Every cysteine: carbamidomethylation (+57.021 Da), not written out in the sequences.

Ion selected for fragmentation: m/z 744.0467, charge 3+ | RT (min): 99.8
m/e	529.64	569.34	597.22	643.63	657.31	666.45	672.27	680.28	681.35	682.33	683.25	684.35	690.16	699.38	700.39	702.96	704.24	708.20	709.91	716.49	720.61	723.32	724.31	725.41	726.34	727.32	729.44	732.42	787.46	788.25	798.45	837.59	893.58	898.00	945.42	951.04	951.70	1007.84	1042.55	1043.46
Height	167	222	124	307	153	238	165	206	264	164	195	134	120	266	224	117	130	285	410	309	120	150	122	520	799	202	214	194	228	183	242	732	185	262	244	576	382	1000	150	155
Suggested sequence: SEIDLVQIKQMFTQMYQK
Reliability: high, 99%
Mods: none | Chemical formula: C99H160N24O30S2 | Theoretical neutral mass: 2229.1174 Da | Cleavages seen: 9 of 17 | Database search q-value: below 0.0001 | Protein match: Annexin A7 (Anxa7, Q07076) | Precursor neutral mass: 2229.118 Da | Residues whose order the peaks leave open: S1-E2, L5-V6, I8-M11, T13-Q14, M15-Q17
Matched peaks: 569.34: y4 | 643.63: b11(2+) | 657.31: b6 | 672.27: y16(3+) | 680.28: y5-17 | 723.32: y11(2+) | 787.46: y12(2+) | 798.45: y6 | 893.58: y14(2+) | 945.42: y7 | 951.04: y15(2+) | 1007.84: y16(2+) | 1042.55: b17(2+)

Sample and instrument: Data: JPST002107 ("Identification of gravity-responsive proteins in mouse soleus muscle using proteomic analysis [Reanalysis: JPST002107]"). Species: Mus musculus. Recorded for this sample: strain: C57BL/6J; material: soleus muscle; treatment: hypergravity. Enzyme used for proteolysis: trypsin. MS instrument: LTQ Orbitrap Elite. Fragment tolerance: 0.5 m/z.